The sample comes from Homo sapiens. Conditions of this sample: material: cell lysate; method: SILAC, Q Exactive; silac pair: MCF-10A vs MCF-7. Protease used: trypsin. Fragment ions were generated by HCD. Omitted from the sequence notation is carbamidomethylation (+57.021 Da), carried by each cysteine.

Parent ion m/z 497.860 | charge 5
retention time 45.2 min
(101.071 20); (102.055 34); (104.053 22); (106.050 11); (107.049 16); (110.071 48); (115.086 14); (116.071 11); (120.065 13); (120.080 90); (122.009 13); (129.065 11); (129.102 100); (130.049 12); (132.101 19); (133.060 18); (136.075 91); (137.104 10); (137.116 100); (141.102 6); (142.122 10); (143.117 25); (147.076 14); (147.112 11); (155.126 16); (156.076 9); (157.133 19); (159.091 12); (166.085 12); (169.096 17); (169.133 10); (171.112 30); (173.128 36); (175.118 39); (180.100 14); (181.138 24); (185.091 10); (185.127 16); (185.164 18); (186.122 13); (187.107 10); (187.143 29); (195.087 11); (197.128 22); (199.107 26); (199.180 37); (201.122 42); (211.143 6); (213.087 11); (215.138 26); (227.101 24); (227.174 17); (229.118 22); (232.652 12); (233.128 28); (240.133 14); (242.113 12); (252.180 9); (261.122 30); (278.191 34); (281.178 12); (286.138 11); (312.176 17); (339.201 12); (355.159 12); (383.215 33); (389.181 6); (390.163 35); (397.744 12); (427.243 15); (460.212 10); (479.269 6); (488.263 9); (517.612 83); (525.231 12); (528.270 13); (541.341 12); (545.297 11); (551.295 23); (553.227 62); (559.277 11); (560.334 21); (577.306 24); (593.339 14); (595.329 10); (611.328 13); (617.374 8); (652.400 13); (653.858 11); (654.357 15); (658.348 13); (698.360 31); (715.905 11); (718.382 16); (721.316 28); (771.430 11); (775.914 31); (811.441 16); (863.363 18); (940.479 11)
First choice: PYQ[Deamidated]YPALTPEQKKELSDIAHR
Reliability: 99%
Calculated mass: 2484.2649 Da; Protein: Fructose-bisphosphate aldolase A (ALDOA, P04075); Taxon: Homo sapiens; Measured neutral mass: 2484.264 Da
Explained peaks: immonium Q 101.071, immonium E 102.055, immonium H 110.071, immonium Y 136.075, y1 175.118, a2 233.128, b2 261.122, y2 312.176, internal PEQ 355.159, y3 383.215, b3 390.163, y4-17 479.269, y13^3+ 517.612, a4 525.231, y14^3+ 551.295, b4 553.227, y5 611.328, y11-18^2+ 653.858, y11-17^2+ 654.357, y6 698.360, y12-18^2+ 718.382, b6 721.316, y13^2+ 775.914, y7 811.441, y8 940.479